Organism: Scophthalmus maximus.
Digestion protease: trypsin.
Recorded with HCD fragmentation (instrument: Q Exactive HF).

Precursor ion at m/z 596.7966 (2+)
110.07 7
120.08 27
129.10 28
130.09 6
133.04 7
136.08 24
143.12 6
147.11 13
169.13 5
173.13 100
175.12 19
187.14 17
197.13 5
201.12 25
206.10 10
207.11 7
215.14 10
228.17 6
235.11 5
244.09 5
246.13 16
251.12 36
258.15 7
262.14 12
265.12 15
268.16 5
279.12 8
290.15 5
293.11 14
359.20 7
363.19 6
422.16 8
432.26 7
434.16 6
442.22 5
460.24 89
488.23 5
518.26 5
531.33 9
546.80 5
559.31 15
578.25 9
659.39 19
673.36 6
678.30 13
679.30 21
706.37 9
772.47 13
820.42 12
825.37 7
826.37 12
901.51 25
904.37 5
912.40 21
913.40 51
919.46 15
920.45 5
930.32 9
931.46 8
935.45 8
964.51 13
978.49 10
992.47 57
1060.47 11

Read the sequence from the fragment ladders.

For the precursor at m/z 596.7966 in charge state 2+, the neutral mass is 1191.579 Da.

The y series goes from the C-terminus, and its starting value is water plus a proton (19.018):
y1 147.11: +128.09 = K
y3 363.19: +216.08 = a mass that would fit D + T, or E + S
y4 460.24: +97.05 = P
y5 559.31: +99.07 = V
y6 706.37: +147.06 = F
y7 820.42: +114.05 = N
y8 935.45: +115.03 = D
y9 992.47: +57.02 = G
Difference between MH+ and the last y ion: 200.12 = a mass that would fit L/I + S, or T + V

For the b series, read from the N-terminus and start from a proton (1.007):
b2 201.12: +200.11 = a mass that would fit L/I + S, or T + V
b3 258.15: +57.03 = G

Reading, N- to C-terminus: {200.11}GDNFVP{216.08}K (unresolved stretches are given as masses).

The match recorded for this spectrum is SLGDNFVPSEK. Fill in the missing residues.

SL accounts for the 200.11 gap (calc. 200.116).
SE accounts for the 216.08 gap (calc. 216.075).
Whole peptide: calculated 1191.577 Da, measured 1191.579.

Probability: 0.99
Interpreted peaks: y1 = 147.11, y3 = 363.19, y4 = 460.24, y5 = 559.31, y6 = 706.37, y7 = 820.42, y8 = 935.45, y9 = 992.47, b2 = 201.12, b3 = 258.15, y1-H2O = 129.10, y1-NH3 = 130.09, a2 = 173.13, imm. F = 120.08